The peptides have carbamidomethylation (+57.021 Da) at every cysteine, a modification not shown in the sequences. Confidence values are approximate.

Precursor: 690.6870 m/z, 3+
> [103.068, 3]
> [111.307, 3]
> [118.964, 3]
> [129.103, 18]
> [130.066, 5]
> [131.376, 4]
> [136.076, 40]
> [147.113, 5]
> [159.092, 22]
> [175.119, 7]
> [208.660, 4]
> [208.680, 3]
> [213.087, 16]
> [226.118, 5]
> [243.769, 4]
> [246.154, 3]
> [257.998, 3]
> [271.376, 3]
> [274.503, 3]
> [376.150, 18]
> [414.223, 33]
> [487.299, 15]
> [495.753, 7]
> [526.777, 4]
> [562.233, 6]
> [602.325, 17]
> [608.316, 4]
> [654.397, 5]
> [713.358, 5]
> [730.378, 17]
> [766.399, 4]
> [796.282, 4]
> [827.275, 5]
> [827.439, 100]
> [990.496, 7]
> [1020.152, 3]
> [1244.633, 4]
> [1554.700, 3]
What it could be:
  KYKVPDYWYPQDLQAR (confidence 0.90)
Modifications: none; Theoretical neutral mass: 2069.0371 Da; Matched intensity: 76%; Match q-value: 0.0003; Stretches of unproven order: K1-W8, L13-Q14
Assignments:
- 136.08: Y immonium
- 159.09: W immonium
- 175.12: y1
- 213.09: PD internal
- 226.12: PQ internal
- 246.15: y2
- 376.15: PDY internal
- 414.22: y7++
- 487.30: y4
- 495.75: y8++
- 562.23: PDYW internal
- 602.33: y5
- 713.36: y6-NH3
- 730.38: y6
- 827.44: y7
- 990.50: y8

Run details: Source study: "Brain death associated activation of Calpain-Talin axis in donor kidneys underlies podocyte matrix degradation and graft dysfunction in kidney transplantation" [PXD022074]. Source organism: Homo sapiens. Recorded for this sample: run type: fraction series; material: kidney cortex biopsy, pooled; fraction: gel slice 19. Peptides were produced with trypsin as the protease. Instrument: Q Exactive HF.